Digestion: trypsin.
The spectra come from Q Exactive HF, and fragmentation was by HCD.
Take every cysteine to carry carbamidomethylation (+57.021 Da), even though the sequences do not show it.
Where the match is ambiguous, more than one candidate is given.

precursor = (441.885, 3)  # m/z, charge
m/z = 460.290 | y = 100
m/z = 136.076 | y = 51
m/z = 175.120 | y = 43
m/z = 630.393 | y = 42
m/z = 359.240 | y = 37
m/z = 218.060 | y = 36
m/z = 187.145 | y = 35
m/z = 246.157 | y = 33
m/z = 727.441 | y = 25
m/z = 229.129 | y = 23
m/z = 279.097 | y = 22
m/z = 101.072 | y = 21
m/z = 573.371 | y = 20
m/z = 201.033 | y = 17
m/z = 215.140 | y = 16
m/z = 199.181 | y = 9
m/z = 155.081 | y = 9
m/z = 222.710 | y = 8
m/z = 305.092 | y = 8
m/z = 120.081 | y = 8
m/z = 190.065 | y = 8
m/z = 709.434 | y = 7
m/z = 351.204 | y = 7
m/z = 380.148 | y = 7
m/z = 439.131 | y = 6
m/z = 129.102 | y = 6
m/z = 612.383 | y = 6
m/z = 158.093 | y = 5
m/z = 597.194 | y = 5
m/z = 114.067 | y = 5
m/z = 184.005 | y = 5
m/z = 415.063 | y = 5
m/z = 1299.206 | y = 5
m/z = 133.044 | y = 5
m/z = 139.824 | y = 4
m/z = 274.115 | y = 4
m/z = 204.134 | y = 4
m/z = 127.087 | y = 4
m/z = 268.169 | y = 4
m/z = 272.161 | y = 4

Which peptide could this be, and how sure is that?
GCYDTPGLTIAR (0.99)

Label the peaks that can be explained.
460.290  y4
136.076  Imm-Y
175.120  y1
630.393  y6
359.240  y3
218.060  b2
187.145  int(LT-CO)
246.157  y2
727.441  y7
229.129  y2-NH3
279.097  int(YD)
573.371  y5
215.140  int(LT)
155.081  int(PG)
190.065  a2
709.434  y7-H2O
380.148  int(YDT)
439.131  int(CYD)
612.383  y6-H2O
158.093  y1-NH3
597.194  b5
133.044  Imm-C(cam)
127.087  int(PG-CO)
272.161  int(GLT)

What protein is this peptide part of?
Argininosuccinate synthase (SMACR_05724, A0A8S9A3T6), residues 283 to 294.